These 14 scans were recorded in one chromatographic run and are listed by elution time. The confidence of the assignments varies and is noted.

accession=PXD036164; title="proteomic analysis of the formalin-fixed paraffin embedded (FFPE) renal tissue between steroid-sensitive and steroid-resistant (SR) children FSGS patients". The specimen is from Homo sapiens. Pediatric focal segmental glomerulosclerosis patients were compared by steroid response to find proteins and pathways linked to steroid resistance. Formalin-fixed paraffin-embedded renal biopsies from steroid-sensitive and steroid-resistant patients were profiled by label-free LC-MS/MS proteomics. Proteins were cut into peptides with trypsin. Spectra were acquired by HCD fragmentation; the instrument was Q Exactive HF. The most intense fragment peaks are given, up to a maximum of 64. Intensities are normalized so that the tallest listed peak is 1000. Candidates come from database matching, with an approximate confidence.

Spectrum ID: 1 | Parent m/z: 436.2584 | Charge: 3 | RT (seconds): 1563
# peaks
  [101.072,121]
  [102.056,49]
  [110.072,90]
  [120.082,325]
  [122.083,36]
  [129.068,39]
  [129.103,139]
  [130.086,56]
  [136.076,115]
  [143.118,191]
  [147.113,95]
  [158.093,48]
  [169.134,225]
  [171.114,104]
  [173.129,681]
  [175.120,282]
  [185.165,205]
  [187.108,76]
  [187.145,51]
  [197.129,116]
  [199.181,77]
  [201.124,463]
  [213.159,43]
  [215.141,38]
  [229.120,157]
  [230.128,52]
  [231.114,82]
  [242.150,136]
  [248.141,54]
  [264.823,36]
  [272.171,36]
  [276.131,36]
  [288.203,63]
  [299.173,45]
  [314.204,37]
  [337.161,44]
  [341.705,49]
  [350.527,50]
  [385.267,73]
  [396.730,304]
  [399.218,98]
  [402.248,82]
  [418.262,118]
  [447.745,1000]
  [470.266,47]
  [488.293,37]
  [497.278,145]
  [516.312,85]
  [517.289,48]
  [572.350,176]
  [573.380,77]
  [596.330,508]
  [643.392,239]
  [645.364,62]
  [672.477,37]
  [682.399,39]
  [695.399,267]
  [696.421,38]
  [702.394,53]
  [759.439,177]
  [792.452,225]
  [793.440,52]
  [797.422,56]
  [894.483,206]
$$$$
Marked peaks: 175.120 y(1) +R | 682.399 y(5) | 341.705 y(5)(2+) | 797.422 y(6) +D | 399.218 y(6)(2+) | 894.483 y(7) +P | 447.745 y(7)(2+) | 497.278 y(8)(2+) +V | 201.124 b(2) +SL | 158.093 y(1)-NH3 | 173.129 a(2) | 110.072 H immonium
Best hit: SLLVPDH(cam)VITR (prob. 0.70)

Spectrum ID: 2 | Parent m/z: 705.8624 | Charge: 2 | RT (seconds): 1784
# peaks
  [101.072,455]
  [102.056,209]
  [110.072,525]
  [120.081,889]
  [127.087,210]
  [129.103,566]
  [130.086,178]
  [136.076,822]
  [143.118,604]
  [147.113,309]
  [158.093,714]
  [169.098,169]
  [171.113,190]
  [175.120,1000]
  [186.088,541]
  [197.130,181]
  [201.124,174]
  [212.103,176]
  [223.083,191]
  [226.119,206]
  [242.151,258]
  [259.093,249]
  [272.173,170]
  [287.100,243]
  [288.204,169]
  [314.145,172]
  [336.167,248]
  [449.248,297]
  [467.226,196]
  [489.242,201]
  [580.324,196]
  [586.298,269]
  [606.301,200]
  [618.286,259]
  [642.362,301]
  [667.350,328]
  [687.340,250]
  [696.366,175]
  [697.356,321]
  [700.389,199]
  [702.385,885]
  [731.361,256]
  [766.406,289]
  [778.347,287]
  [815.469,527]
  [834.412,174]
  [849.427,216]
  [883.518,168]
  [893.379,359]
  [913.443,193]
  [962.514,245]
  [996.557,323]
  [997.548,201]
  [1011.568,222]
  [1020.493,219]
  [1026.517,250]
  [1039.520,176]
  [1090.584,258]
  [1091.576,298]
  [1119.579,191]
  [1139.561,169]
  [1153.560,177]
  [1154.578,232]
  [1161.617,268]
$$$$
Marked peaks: 175.120 y(1) +R | 667.350 y(5) | 766.406 y(6) +V | 913.443 y(7) +M(ox) | 1026.517 y(8) +L | 1154.578 y(10) +GA | 186.088 b(2) +(cam)-GA | 314.145 b(4) +AG | 1090.584 y(10)-CH4SO | 1161.617 y(11)-CH4SO | 158.093 a(2) | 697.356 precursor-NH3(2+) | 242.151 internal-GAL | 136.076 Y immonium
Best hit: (cam)-GAAGALM(ox)VYDITR (prob. 0.70)

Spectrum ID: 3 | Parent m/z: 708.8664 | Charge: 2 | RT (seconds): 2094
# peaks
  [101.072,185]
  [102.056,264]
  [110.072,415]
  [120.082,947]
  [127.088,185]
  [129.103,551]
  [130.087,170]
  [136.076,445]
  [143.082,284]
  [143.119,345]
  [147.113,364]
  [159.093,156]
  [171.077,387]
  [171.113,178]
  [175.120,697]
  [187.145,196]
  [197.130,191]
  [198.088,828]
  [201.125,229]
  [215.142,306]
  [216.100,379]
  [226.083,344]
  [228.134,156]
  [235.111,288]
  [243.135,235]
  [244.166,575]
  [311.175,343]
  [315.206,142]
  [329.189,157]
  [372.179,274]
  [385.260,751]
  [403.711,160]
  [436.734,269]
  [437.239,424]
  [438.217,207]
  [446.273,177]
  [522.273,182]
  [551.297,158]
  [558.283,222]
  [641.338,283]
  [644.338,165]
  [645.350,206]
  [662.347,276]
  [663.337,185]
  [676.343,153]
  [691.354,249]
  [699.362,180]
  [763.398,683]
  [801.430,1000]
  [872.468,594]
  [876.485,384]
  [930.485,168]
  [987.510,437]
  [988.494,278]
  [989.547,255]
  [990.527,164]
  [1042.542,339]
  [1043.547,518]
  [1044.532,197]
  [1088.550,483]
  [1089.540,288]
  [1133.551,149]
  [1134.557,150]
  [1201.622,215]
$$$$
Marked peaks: 175.120 y(1) +R | 641.338 y(6) | 644.338 y(11)(2+) | 243.135 b(2) +(fo)-TI | 372.179 b(3) +E | 102.056 a(1) | 215.142 a(2) | 101.072 Q immonium | 136.076 Y immonium
Best hit: (fo)-TIEYLQPNPASR (prob. 0.25)

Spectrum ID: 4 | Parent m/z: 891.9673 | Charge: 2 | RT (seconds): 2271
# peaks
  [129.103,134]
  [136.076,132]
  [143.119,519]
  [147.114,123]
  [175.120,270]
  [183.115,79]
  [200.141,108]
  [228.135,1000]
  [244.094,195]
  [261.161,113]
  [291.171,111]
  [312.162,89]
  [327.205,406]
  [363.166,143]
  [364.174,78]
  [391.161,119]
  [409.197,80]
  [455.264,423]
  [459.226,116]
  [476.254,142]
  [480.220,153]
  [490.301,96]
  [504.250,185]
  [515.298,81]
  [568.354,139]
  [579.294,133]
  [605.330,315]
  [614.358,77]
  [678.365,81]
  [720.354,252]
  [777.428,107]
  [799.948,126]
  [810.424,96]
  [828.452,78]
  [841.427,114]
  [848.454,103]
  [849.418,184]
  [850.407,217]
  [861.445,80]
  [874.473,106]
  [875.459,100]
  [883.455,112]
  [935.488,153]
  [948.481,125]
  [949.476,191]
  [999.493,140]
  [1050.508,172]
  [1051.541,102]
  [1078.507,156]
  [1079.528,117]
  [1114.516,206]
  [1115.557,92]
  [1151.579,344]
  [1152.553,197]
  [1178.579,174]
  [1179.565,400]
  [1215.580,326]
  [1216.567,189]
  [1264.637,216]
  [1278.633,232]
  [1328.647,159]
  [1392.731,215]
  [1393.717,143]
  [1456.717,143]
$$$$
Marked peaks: 175.120 y(1) +R | 480.220 y(4) +ASM(ox) | 579.294 y(5) +V | 678.365 y(6) +V | 841.427 y(7) +Y | 999.493 y(9) +SA | 1114.516 y(10) +D | 1215.580 y(11) +T | 1328.647 y(12) +L | 1456.717 y(13) +Q | 228.135 b(2) +(cam)-IG | 327.205 b(3) +V | 455.264 b(4) +Q | 568.354 b(5) +L | 515.298 y(5)-CH4SO | 777.428 y(7)-CH4SO | 1151.579 y(11)-CH4SO | 720.354 y(13)-NH3(2+) | 143.119 a(1) | 200.141 a(2) | 883.455 precursor-NH3(2+) | 136.076 Y immonium
Best hit: (cam)-IGVQLTDSAYVVASM(ox)R (prob. 0.75)

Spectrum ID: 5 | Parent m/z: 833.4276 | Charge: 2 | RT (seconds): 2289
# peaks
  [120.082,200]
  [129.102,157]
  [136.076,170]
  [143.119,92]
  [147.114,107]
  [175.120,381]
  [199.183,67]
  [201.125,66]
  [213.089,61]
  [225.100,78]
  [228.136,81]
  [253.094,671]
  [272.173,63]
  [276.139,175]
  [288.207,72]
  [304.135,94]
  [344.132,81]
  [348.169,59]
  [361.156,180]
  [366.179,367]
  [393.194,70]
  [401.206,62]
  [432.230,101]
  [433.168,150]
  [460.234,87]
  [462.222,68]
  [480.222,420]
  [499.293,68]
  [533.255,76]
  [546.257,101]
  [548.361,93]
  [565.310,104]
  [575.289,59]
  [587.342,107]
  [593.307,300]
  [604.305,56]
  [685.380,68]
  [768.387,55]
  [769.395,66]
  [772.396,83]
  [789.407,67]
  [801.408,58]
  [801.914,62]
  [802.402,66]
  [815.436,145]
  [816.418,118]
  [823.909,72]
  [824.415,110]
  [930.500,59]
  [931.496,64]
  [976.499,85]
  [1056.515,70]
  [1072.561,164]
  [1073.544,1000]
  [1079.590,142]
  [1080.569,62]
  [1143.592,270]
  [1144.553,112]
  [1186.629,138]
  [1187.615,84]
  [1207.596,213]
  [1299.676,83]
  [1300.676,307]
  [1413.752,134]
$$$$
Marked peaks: 175.120 y(1) +R | 288.207 y(2) +L | 772.396 y(7) | 460.234 y(8)(2+) +F | 976.499 y(9) +G | 1073.544 y(10) +P | 1186.629 y(11) +L | 1300.676 y(12) +N | 1413.752 y(13) +I | 253.094 b(2) +DH | 366.179 b(3) +I | 480.222 b(4) +N | 593.307 b(5) +L | 1056.515 y(10)-NH3 | 348.169 b(3)-H2O | 575.289 b(5)-H2O | 225.100 a(2) | 565.310 a(5) | 824.415 precursor-H2O(2+) | 228.136 internal-IN | 120.082 F immonium
Best hit: DHINLPGFSGQ(deam)NPLR (prob. 0.90)

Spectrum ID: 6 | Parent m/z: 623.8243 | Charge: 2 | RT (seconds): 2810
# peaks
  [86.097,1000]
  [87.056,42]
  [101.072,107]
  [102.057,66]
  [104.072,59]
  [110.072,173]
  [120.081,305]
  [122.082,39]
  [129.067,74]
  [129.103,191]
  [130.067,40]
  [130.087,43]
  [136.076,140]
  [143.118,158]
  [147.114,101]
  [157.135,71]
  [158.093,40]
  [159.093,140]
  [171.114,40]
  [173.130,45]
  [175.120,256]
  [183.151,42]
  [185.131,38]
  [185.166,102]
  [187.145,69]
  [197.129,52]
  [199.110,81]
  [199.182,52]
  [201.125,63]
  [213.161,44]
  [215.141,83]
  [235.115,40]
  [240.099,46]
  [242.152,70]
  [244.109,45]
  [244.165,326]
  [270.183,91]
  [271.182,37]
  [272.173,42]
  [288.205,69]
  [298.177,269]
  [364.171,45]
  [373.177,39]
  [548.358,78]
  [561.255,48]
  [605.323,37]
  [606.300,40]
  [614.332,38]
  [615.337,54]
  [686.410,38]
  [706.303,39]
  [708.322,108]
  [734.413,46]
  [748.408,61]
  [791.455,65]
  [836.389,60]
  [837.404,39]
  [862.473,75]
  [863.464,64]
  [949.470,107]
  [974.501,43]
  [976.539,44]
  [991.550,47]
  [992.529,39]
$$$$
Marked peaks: 147.114 y(1) +K | 244.165 y(2) +P | 561.255 y(5) +SDD | 708.322 y(6) +F | 836.389 y(7) +Q | 949.470 y(8) +I | 199.110 b(2) +(fo)-VA | 298.177 b(3) +V | 129.103 y(1)-H2O | 130.087 y(1)-NH3 | 171.114 a(2) | 270.183 a(3) | 185.166 internal-VI-CO | 213.161 internal-VI | 242.152 internal-IQ | 86.097 L/I immonium | 101.072 Q immonium | 120.081 F immonium
Best hit: (fo)-VAVIQFSDDPK (prob. 0.85)

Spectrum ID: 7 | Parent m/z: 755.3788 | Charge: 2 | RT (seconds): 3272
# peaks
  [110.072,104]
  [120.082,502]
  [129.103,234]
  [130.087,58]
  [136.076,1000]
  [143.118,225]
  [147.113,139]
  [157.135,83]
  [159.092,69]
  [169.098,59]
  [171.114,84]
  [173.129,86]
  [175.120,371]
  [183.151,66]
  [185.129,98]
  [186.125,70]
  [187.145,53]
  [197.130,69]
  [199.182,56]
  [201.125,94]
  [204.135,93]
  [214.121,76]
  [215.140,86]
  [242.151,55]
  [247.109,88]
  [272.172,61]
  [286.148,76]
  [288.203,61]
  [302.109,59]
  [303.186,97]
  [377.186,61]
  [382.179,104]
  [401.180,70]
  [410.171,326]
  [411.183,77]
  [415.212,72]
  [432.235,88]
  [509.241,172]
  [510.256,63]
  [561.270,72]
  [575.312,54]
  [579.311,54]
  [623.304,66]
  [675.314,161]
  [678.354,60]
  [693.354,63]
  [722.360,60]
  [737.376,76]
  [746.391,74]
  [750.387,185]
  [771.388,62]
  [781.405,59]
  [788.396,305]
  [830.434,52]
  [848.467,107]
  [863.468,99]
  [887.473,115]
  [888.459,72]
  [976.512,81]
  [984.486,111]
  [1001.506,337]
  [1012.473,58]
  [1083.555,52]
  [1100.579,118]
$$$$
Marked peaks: 175.120 y(1) +R | 303.186 y(2) +Q | 561.270 y(4) +EE | 675.314 y(5) +N | 788.396 y(6) +L | 887.473 y(7) +V | 1001.506 y(8) +N | 1100.579 y(9) +V | 247.109 b(2) +(fo)-AF | 410.171 b(3) +Y | 509.241 b(4) +V | 722.360 b(6) +NV | 286.148 y(2)-NH3 | 984.486 y(8)-NH3 | 1083.555 y(9)-NH3 | 623.304 y(10)-H2O(2+) | 382.179 a(3) | 186.125 internal-VN-CO | 214.121 internal-VN | 377.186 internal-YVN | 120.082 F immonium | 136.076 Y immonium
Best hit: (fo)-AFYVNVLNEEQR (prob. 0.90)

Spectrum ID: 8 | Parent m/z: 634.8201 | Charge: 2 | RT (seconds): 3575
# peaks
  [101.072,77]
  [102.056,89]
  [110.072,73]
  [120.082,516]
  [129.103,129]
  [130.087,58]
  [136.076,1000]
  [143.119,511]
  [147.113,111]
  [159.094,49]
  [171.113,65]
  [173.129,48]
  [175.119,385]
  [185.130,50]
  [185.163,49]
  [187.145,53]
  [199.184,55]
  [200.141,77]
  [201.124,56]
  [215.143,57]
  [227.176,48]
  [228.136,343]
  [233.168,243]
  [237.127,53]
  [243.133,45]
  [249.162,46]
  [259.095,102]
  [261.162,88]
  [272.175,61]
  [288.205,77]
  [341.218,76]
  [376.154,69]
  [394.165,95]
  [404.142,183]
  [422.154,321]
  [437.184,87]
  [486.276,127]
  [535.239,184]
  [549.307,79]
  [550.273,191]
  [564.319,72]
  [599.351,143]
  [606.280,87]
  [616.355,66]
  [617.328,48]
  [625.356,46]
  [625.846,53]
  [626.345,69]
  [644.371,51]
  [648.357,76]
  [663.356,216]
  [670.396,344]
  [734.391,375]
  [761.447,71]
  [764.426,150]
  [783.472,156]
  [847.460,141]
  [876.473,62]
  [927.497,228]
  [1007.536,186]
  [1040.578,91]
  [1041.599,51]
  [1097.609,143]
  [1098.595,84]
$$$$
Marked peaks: 175.119 y(1) +R | 437.184 y(3) +M(ox)D | 550.273 y(4) +L | 663.356 y(5) +I | 734.391 y(6) +A | 847.460 y(7) +L | 259.095 b(2) +(fo)-ET | 422.154 b(3) +Y | 535.239 b(4) +L | 606.280 b(5) +A | 599.351 y(5)-CH4SO | 670.396 y(6)-CH4SO | 783.472 y(7)-CH4SO | 404.142 b(3)-H2O | 394.165 a(3) | 376.154 internal-LM(ox)D | 102.056 E immonium | 136.076 Y immonium
Best hit: (fo)-ETYLAILM(ox)DR (prob. 0.85)

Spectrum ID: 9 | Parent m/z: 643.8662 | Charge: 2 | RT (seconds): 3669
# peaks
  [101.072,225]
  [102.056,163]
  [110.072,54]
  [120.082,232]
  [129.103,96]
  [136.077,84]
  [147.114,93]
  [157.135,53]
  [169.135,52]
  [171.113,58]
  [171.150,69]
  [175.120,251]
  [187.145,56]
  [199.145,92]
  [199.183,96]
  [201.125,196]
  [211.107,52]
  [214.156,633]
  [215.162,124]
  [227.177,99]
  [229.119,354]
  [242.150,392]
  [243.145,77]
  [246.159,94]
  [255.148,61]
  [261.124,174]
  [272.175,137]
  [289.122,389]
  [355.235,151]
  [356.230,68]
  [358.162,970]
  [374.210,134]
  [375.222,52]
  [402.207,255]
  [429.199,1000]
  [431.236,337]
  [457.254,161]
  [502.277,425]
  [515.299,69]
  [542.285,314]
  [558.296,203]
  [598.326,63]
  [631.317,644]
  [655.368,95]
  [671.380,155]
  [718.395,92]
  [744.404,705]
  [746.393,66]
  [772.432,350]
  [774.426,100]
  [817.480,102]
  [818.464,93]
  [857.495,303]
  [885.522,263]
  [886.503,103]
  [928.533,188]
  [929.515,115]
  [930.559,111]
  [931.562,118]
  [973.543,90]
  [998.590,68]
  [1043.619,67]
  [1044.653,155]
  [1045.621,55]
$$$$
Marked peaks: 175.120 y(1) +R | 272.175 y(2) +P | 457.254 y(4) +GQ | 558.296 y(5) +T | 671.380 y(6) +L | 772.432 y(7) +T | 885.522 y(8) +L | 998.590 y(9) +L | 289.122 b(2) +(fo)-M(ox)I | 402.207 b(3) +L | 515.299 b(4) +L | 255.148 y(2)-NH3 | 598.326 b(5)-H2O | 261.124 a(2) | 374.210 a(3) | 101.072 Q immonium
Best hit: (fo)-M(ox)ILLTLTGQPR (prob. 0.75)

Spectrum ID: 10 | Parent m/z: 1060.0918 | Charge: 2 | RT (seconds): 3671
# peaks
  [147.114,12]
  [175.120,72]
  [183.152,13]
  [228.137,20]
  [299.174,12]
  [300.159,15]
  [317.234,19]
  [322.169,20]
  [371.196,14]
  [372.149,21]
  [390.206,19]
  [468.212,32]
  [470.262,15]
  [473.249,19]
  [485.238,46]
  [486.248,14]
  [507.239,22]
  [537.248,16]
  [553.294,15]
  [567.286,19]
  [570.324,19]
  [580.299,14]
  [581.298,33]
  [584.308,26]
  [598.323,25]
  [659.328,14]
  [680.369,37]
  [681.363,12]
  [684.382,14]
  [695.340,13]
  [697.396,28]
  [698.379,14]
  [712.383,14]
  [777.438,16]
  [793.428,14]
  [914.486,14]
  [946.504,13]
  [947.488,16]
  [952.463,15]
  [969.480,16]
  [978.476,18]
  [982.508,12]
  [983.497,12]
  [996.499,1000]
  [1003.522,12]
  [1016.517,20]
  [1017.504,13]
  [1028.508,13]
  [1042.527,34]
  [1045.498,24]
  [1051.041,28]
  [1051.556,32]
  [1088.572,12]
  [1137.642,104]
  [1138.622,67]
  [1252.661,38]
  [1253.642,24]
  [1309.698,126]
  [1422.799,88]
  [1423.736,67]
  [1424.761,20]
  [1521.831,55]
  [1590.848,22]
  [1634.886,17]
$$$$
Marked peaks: 175.120 y(1) +R | 317.234 y(2) +K(me) | 1137.642 y(10) | 1252.661 y(11) +D | 1309.698 y(12) +G | 1422.799 y(13) +I | 1521.831 y(14) +V | 946.504 y(18)(2+) | 1003.522 y(19)(2+) +N | 228.137 b(2) +LN | 299.174 b(3) +A | 485.238 b(5) +GE | 598.323 b(6) +I | 697.396 b(7) +V | 982.508 b(10) +IGD | 468.212 b(5)-NH3 | 580.299 b(6)-H2O | 581.298 b(6)-NH3 | 680.369 b(7)-NH3 | 570.324 a(6) | 1051.556 precursor-NH3(2+) | 300.159 internal-GEI | 371.196 internal-AGEI
Best hit: LNAGEIVIGDGGFVFALEK(me)R (prob. 0.85)

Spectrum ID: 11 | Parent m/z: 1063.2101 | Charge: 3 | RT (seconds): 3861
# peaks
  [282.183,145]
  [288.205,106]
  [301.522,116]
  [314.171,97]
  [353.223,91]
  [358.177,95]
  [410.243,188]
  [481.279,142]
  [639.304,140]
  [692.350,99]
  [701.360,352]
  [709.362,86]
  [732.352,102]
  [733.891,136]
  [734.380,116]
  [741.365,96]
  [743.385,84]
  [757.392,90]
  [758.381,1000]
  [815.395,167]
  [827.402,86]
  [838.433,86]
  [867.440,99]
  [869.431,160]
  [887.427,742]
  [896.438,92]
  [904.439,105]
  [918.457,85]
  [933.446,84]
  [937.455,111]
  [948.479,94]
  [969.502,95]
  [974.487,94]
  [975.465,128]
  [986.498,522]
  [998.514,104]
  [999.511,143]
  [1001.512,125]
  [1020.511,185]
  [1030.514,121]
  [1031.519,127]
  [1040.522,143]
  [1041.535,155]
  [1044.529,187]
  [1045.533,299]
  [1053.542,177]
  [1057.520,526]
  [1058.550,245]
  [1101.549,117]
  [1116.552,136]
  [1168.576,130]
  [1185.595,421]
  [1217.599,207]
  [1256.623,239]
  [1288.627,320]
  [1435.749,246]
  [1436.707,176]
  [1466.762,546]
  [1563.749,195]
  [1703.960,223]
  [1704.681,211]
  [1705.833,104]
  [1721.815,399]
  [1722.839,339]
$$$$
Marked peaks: 701.360 y(6) | 758.381 y(7) +G | 887.427 y(8) +E | 986.498 y(9) +V | 1057.520 y(10) +A | 1185.595 y(11) +Q | 1256.623 y(12) +A | 1466.762 y(14) +PL | 733.891 y(14)(2+) | 314.171 b(3) +DVV | 1116.552 b(9) | 1217.599 b(10) +T | 1288.627 b(11) +A | 1563.749 b(13) +FQ | 1721.815 b(15) +GT | 1101.549 b(20)(2+) | 741.365 y(7)-NH3 | 1168.576 y(11)-NH3 | 709.362 b(12)-H2O(2+) | 282.183 internal-PLA | 410.243 internal-PLAQ | 481.279 internal-PLAQA
Best hit: DVVFNYLH(cam)ATAFQGTPLAQAVEGPSENVR (prob. 0.35)

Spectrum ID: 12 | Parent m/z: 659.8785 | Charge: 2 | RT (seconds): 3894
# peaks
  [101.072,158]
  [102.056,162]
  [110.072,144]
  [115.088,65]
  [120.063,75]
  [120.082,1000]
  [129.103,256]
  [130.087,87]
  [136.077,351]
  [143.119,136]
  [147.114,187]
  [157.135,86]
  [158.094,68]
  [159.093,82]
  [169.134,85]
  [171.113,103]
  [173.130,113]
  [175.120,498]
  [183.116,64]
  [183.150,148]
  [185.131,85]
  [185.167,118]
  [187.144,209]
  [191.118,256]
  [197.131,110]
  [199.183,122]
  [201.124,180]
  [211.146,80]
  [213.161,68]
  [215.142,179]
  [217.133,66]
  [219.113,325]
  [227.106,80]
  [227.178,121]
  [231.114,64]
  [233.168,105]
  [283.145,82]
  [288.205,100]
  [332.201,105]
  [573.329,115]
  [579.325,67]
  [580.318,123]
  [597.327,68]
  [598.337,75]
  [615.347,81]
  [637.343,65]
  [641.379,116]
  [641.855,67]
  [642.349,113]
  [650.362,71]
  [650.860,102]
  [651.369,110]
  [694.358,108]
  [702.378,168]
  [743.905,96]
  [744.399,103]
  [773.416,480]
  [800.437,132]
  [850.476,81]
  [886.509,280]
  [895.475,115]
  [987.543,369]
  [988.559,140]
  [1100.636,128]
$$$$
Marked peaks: 175.120 y(1) +R | 288.205 y(2) +L | 573.329 y(4) +D(cam)I | 702.378 y(5) +E | 773.416 y(6) +A | 886.509 y(7) +L | 987.543 y(8) +T | 1100.636 y(9) +L | 219.113 b(2) +AF | 332.201 b(3) +L | 158.094 y(1)-NH3 | 615.347 y(10)-H2O(2+) | 191.118 a(2) | 650.860 precursor-H2O(2+) | 651.369 precursor-NH3(2+) | 187.144 internal-LT-CO | 197.131 internal-LT-H2O | 199.183 internal-IL-CO | 215.142 internal-LT | 227.178 internal-IL | 102.056 E immonium | 120.082 F immonium
Best hit: AFLTLAED(cam)ILR (prob. 0.60); or AFLTLAE(cam)DILR (prob. 0.15)
The fragments leave the site open.

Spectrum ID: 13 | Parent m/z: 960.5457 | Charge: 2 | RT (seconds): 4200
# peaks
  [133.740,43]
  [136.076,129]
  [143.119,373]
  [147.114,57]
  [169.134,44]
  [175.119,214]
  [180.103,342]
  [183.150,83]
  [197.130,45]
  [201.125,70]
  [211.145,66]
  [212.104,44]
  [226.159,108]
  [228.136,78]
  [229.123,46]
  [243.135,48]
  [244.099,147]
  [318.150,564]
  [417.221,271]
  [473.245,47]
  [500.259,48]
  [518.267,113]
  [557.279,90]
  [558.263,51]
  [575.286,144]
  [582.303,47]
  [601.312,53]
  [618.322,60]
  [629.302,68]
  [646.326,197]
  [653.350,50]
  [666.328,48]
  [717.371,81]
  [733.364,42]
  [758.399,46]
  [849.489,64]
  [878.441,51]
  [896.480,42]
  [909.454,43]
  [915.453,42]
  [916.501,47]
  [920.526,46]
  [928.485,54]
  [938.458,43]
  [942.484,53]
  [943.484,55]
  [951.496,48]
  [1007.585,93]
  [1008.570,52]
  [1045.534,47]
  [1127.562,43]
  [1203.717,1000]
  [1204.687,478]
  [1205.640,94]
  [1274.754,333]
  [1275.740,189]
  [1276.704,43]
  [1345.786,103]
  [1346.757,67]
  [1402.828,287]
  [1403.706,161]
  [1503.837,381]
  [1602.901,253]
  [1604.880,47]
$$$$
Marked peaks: 175.119 y(1) +R | 1007.585 y(9) | 1203.717 y(11) +PV | 1274.754 y(12) +A | 1345.786 y(13) +A | 1402.828 y(14) +G | 1503.837 y(15) +T | 1602.901 y(16) +V | 318.150 b(2) +(cam)-LM(ox) | 417.221 b(3) +V | 518.267 b(4) +T | 575.286 b(5) +G | 646.326 b(6) +A | 717.371 b(7) +A | 500.259 b(4)-H2O | 557.279 b(5)-H2O | 849.489 b(9)-CH4SO | 143.119 a(1) | 169.134 internal-PV-CO | 197.130 internal-PV | 201.125 internal-VT
Best hit: (cam)-LM(ox)VTGAAPVSATVLTFLR (prob. 0.40)

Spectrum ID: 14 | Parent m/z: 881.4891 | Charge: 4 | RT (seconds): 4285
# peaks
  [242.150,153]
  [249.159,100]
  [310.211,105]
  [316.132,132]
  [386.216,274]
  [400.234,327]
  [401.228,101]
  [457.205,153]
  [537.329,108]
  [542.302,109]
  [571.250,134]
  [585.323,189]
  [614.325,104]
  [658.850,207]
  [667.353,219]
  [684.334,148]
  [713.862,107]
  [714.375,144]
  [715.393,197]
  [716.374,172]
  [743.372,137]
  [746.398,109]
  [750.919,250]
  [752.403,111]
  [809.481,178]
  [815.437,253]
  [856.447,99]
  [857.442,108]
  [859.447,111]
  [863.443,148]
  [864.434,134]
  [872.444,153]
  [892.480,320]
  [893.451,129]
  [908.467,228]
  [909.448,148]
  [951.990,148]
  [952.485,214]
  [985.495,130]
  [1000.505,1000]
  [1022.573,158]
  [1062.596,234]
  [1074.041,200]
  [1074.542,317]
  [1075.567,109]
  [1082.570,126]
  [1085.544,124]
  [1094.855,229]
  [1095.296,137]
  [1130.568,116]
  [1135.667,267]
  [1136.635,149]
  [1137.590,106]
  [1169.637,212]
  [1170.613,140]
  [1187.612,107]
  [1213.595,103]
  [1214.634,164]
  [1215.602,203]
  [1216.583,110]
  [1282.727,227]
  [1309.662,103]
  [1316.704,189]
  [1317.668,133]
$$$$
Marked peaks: 400.234 y(4) | 1169.637 y(12) | 585.323 y(12)(2+) | 1316.704 y(13) +F | 658.850 y(13)(2+) | 715.393 y(14)(2+) +L | 750.919 y(15)(2+) +A | 815.437 y(16)(2+) +E | 908.467 y(17)(2+) +W | 951.990 y(18)(2+) +S | 1000.505 y(19)(2+) +P | 667.353 y(19)(3+) | 1074.041 y(20)(2+) +F | 716.374 y(20)(3+) | 242.150 b(3) +AAV | 310.211 internal-VPI | 571.250 internal-PSWEA | 684.334 internal-PSWEAL | 952.485 y(18)(2+)+i | 1074.542 y(20)(2+)+i
Best hit: AAVPIVNLKDELLFPSWEALFSGSEGPLK(me)PGAR (prob. 0.25); or AAVPIVNLKDELLFPSWEALFSGSE(me)GPLKPGAR (prob. 0.10)
The fragments leave the site open.